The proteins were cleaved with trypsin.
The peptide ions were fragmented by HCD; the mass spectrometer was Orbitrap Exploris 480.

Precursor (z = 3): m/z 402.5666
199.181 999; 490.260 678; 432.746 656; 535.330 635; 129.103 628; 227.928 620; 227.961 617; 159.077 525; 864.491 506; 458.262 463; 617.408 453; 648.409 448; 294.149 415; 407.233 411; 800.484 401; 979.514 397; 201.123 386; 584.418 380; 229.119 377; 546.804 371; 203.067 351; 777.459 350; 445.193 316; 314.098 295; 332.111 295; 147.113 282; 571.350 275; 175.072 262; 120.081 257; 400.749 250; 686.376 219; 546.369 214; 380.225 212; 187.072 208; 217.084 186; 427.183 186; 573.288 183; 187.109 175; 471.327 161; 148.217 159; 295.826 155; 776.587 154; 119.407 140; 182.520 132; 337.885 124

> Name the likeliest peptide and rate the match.
LLDSEIKIM[Oxidation]K
Confidence: 0.99

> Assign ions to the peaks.
129.10 y(1)-H2O; 147.11 y(1); 199.18 a(2); 294.15 y(2); 314.10 internal DSE-H2O; 332.11 internal DSE; 380.23 y(6)-H2O++; 400.75 y(7)-CH4SO++; 407.23 y(3); 432.75 y(7)++; 445.19 internal LDSE; 458.26 y(8)-CH4SO++; 471.33 y(4)-CH4SO; 490.26 y(8)++; 535.33 y(4); 546.80 y(9)++; 584.42 y(5)-CH4SO; 648.41 y(5); 777.46 y(6); 800.48 y(7)-CH4SO; 864.49 y(7); 979.51 y(8)